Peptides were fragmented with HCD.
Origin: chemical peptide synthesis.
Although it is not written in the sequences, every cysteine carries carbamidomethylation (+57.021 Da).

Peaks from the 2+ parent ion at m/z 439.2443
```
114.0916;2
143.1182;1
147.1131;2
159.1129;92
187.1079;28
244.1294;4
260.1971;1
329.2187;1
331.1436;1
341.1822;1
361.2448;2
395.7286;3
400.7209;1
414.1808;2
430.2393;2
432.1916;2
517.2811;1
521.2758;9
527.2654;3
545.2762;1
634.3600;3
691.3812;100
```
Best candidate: SVGICTIK
Chance of being right: 99%
Modifications: only the fixed ones
Calculated mass: 876.4739 Da
Share of listed intensity explained: 95%
Bonds covered: 7 of 7
Observed mass: 876.474 Da
Interpreted peaks: {"y1": 147.11, "a2": 159.11, "b2": 187.11, "b3": 244.13, "y2": 260.20, "internal-GIC": 331.14, "y3": 361.24, "y7(2+)": 395.73, "precursor-18(2+)": 430.24, "internal-GICT": 432.19, "y4": 521.28, "y5": 634.36, "y6": 691.38}